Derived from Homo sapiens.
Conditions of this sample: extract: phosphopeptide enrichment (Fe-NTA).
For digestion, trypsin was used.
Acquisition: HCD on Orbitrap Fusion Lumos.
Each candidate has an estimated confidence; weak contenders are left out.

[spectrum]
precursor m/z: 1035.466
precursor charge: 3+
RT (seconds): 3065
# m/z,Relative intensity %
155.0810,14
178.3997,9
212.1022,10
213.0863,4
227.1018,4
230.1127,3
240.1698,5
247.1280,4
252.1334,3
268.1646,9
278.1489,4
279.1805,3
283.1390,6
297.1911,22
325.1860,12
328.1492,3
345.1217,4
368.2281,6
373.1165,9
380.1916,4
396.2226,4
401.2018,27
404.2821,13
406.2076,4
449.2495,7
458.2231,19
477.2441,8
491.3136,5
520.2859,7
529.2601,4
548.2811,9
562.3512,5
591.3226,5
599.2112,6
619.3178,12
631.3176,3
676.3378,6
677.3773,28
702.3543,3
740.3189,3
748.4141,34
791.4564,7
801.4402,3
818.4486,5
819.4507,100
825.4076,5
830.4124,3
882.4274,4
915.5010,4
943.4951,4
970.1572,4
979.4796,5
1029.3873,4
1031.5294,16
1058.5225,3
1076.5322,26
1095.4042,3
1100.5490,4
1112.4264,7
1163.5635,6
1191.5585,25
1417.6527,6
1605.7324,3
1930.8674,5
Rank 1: [TMTpro]-VSADAAPDC[Carbamidomethyl]PETSNQT[Phospho]PPGPGAAAGPGID (0.85); [TMTpro]-VSADAAPDC[Carbamidomethyl]PETS[Phospho]NQTPPGPGAAAGPGID (0.10)
Modified residues: a TMTpro tag on the N-terminus, carbamidomethylation on C9 and phosphorylation on T16
Formula: C120[13C]7H200N33[15N]2O51PS
Monoisotopic mass: 3103.3766 Da
Backbone bonds with an ion: 18 of 28
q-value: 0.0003
From protein: tRNA (guanine(26)-N(2))-dimethyltransferase (TRMT1, Q9NXH9)
Protein positions: 631-659
Order taken from the database: P7-D8, P10-E11, T12-S13, N14-T16, P20-A23, P26-G27, I28-D29
Peak annotations, taking the likeliest candidate: b6 819.4507, b5 748.4141, b4 677.3773, y4 401.2018, y13 1076.5322, b9 1191.5585, y5 458.2231, b8 1031.5294, internal-PG 155.0810, b1 404.2821, internal-GPGI 325.1860, internal-GPG 212.1022, internal-PDC[Carbamidomethyl] 373.1165, internal-PGI 268.1646, internal-PPGPGA 477.2441, a6 791.4564, b11 1417.6527, internal-PDC[Carbamidomethyl]PE 599.2112, internal-GPGA 283.1390, a9 1163.5635, y10 825.4076, b3 562.3512, y12 979.4796, b2 491.3136, b16-H3PO4 1930.8674, internal-PGPGA 380.1916, y11 882.4274, y6 529.2601, internal-PPGPG 406.2076, y2 247.1280, internal-PD 213.0863, internal-PE 227.1018, y13-H2O 1058.5225, internal-PET 328.1492, internal-PPG 252.1334, b13 1605.7324, b6-H2O 801.4402